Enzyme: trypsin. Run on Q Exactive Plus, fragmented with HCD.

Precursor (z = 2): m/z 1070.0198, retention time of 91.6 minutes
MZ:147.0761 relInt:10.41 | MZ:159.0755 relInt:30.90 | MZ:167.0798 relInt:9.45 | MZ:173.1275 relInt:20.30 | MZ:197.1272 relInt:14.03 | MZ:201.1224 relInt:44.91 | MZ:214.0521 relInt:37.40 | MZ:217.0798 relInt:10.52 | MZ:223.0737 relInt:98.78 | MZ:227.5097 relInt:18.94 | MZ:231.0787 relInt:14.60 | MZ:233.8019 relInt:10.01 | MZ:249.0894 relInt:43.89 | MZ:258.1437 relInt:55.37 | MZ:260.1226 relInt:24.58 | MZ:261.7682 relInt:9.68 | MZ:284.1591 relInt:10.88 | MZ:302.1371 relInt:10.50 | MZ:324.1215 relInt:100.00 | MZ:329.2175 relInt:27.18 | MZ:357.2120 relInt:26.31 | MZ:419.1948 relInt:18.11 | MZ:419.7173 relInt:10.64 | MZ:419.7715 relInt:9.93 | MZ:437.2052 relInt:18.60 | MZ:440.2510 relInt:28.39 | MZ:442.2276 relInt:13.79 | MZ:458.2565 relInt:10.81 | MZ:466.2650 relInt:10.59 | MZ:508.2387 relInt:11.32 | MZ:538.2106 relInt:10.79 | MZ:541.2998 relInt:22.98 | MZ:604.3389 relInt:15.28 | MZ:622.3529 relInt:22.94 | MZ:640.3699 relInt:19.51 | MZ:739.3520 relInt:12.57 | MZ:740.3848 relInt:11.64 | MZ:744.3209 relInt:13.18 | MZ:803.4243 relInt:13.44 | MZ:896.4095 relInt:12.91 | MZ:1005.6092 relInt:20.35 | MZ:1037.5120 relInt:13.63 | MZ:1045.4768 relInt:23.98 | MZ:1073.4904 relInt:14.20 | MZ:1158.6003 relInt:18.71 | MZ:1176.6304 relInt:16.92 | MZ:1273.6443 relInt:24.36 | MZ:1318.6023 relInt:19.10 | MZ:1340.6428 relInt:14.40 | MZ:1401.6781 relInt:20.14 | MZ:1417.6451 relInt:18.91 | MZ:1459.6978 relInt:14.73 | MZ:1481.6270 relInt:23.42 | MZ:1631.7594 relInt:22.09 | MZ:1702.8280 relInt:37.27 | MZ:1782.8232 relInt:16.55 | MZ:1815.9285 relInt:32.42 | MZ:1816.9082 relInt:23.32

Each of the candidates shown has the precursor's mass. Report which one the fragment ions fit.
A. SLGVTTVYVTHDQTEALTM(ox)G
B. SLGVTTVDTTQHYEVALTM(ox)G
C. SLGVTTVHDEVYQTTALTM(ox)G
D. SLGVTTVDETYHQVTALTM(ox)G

A, SLGVTTVYVTHDQTEALTM(ox)G.

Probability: 0.99
Labelled peaks: 159.0755: y2-CH4SO+; 173.1275: a2+; 201.1224: b2+; 223.0737: y2+; 231.0787: int(TM(ox)-H2O); 249.0894: int(TM(ox)); 258.1437: b3+; 260.1226: y3-CH4SO+; 324.1215: y3+; 329.2175: a4+; 357.2120: b4+; 419.1948: y4-H2O+; 437.2052: y4+; 440.2510: b5-H2O+; 458.2565: b5+; 508.2387: y5+; 541.2998: b6-H2O+; 640.3699: b7-H2O+; 803.4243: b8-H2O+; 1158.6003: b11+; 1273.6443: b12+; 1318.6023: y12+; 1401.6781: b13+; 1417.6451: y13-CH4SO+; 1631.7594: b15+; 1702.8280: b16+; 1782.8232: y16+; 1815.9285: b17+